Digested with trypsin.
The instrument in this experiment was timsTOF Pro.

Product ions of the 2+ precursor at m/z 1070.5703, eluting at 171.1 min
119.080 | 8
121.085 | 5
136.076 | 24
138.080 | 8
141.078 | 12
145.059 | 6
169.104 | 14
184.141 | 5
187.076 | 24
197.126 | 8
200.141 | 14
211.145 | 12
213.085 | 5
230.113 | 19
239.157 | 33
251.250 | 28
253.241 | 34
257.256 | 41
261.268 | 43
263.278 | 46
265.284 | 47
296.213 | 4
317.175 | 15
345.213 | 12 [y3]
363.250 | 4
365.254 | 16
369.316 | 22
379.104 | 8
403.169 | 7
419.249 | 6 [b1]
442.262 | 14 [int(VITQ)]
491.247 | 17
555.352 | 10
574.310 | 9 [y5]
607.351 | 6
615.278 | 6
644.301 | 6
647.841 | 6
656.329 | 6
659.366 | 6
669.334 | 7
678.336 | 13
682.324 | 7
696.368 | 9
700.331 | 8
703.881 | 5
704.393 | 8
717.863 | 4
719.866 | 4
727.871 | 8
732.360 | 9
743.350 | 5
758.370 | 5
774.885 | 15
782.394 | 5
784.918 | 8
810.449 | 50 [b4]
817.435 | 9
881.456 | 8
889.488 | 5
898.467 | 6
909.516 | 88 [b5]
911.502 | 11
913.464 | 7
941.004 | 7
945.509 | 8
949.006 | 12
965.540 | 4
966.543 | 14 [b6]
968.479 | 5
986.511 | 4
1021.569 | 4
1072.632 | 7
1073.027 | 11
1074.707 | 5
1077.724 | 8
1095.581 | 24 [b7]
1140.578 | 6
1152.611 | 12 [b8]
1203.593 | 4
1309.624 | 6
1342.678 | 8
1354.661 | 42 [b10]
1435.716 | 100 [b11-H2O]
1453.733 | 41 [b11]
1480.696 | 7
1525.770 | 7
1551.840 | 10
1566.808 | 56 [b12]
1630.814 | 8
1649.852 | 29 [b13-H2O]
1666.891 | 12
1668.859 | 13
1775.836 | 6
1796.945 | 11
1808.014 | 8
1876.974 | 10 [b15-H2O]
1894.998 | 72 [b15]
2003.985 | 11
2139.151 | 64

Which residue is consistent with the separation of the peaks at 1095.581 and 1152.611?
With a residue mass of 57.021, glycine (G) matches the gap of 57.030.

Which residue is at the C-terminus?
Asparagine, i.e. N.

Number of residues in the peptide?
It has 17 residues.

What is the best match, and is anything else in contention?
[+304.2071]-NMFLVGEGDSVITQVLN - confident

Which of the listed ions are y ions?
y3 and y5.

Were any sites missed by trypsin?
Zero missed sites.

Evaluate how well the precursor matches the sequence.
With a calculated m/z of 1070.5676, the error comes to +2.5 ppm.